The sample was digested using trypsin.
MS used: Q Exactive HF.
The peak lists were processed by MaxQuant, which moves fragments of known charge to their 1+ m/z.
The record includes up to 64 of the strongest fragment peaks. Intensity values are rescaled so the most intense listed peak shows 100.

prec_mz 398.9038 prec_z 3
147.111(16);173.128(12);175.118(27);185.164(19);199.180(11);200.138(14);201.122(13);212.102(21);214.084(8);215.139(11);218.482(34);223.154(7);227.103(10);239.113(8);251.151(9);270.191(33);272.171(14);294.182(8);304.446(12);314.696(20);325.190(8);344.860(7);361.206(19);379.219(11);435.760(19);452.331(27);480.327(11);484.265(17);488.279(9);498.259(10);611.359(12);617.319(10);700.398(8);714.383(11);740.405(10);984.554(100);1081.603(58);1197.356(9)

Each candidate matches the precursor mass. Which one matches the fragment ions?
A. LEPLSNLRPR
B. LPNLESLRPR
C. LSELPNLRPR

The answer is LPNLESLRPR, option B. Series b and y, matched ions: 3 for A, 8 for B and 4 for C.

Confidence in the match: confident, 99%
Annotated peaks: 984.55 -> y8, 1081.60 -> y9, 270.19 -> LR internal, 175.12 -> y1, 212.10 -> PN internal, 314.70 -> y5 2+, 435.76 -> y7 2+, 361.21 -> y9 3+, 484.27 -> y8-NH3 2+, 272.17 -> y2, 201.12 -> SL internal, 173.13 -> SL-CO internal, 611.36 -> y5-NH3, 379.22 -> y6 2+, 740.41 -> y6-NH3, 325.19 -> b3